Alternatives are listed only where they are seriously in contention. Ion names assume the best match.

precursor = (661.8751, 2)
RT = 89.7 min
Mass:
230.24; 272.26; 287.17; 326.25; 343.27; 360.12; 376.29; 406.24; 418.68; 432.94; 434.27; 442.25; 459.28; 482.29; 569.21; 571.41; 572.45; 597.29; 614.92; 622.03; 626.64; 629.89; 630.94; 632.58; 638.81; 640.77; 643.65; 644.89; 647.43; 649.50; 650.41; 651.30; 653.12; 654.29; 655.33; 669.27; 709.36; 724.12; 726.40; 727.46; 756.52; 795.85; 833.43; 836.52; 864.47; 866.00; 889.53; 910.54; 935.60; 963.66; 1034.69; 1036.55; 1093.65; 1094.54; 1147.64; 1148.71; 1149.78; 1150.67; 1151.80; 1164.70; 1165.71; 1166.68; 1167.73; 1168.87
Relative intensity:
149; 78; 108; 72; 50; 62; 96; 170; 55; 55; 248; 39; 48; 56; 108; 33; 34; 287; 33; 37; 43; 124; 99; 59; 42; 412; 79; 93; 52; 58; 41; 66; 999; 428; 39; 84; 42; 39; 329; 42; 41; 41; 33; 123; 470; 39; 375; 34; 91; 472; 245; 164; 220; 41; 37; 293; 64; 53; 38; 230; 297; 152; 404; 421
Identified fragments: {"y3": 360.12, "y4": 459.28, "y5": 572.45, "y6": 669.27, "y7": 726.40, "y8": 889.53, "y9": 1036.55, "b1": 287.17, "b2": 434.27, "b3": 597.29, "b6": 864.47, "b7": 963.66, "b8": 1034.69, "b9": 1148.71, "y4-NH3": 442.25, "y7-NH3": 709.36, "a2": 406.24, "a3": 569.21, "a6": 836.52, "precursor-H2O²⁺": 653.12, "y7 isotope": 727.46, "b9 isotope": 1149.78}
Proposed peptides:
* (+229.16)-GFYGPIVANR - high, 99%
Modified residues: a TMT 6/10/11-plex tag on the N-terminus | Formula: C59[13C]4H96N15[15N]O15 | Calculated mass: 1321.7346 Da | Intensity explained: 51% | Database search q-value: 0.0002 | Order not fixed by the main ion series: none

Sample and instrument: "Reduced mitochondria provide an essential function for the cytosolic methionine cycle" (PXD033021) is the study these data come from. Species: Paratrimastix pyriformis. Sample conditions: material: cells; tmt channels: differential centrifugation subcellular fractions (LOPIT). Peptides were produced with trypsin as the protease. MS2 spectra: CID, acquired on Orbitrap Fusion. MS2 resolution: low (0.5 m/z tolerance).